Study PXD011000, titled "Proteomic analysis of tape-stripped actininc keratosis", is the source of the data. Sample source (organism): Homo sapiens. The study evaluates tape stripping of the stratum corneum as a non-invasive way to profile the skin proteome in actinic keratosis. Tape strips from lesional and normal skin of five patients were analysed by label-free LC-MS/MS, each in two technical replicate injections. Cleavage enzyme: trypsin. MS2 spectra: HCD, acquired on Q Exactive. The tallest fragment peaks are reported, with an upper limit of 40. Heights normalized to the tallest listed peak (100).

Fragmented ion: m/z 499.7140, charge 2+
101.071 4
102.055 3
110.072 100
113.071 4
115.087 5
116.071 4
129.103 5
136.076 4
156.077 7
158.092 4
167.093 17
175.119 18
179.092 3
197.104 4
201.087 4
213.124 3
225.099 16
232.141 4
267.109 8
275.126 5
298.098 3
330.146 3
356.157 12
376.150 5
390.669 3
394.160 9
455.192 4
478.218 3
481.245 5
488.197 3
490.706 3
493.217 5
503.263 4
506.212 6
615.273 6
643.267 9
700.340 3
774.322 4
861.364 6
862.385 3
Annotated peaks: 356.157 (y3) | 493.217 (y4) | 774.322 (y7) | 861.364 (y8) | 225.099 (b2) | 506.212 (b5) | 643.267 (b6) | 390.669 (b7++) | 455.192 (b8++) | 201.087 (y2-H2O) | 488.197 (b5-H2O) | 197.104 (a2) | 478.218 (a5) | 615.273 (a6) | 490.706 (precursor-H2O++) | 267.109 (HE internal) | 275.126 (HH internal) | 102.055 (immonium E) | 110.072 (immonium H)
Assignment: HSGSHHHEA
How sure: 99%
Competing matches: none found
Theoretical neutral mass: 997.4114 Da | Precursor mass error: +2.0 ppm | Share of listed intensity explained: 63% | Bond coverage: 6 of 8 | Measured neutral mass: 997.413 Da | Termini: one end was not made by the enzyme